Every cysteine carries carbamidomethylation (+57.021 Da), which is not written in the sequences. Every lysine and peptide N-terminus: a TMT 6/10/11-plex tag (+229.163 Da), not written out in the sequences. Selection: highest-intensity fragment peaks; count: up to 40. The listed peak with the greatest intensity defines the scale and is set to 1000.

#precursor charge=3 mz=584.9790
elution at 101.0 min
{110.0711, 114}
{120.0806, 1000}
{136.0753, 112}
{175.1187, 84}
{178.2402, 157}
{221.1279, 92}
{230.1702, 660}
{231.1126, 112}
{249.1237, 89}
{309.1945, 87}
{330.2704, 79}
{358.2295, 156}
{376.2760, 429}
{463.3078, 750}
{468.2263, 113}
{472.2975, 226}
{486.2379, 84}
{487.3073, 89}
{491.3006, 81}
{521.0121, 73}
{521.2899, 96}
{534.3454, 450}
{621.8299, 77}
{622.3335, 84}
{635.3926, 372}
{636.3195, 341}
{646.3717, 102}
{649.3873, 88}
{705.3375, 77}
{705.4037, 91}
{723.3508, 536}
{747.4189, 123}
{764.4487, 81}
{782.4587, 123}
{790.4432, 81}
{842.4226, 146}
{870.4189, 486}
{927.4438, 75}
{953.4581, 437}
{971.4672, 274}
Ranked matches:
* QYDSFTFTASK (0.99)
Modifications: only the fixed ones; Elemental formula: C75[13C]8H123N15[15N]2O24; Calculated monoisotopic mass: 1751.9136 Da; Explained intensity: 79%; Bonds covered: 10 of 10; From protein: GOLD domain-containing protein (TMED7, A0ABI7Y1Z9); Taxon: Felis catus
Ion assignments: 376.2760 y1+, 463.3078 y2+, 534.3454 y3+, 635.3926 y4+, 782.4587 y5+, 358.2295 b1+, 521.2899 b2+, 636.3195 b3+, 723.3508 b4+, 870.4189 b5+, 971.4672 b6+, 309.1945 y4-H2O++, 764.4487 y5-H2O+, 705.3375 b4-H2O+, 953.4581 b6-H2O+, 842.4226 a5+, 221.1279 internal FT-CO, 231.1126 internal FT-H2O, 249.1237 internal FT, 120.0806 immonium F, 136.0753 immonium Y, 230.1702 whole tag

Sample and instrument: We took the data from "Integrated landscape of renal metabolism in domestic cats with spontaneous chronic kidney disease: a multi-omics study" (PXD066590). The sample derives from Felis catus. Enzyme used for proteolysis: trypsin. The measurements were made on Orbitrap Fusion Lumos.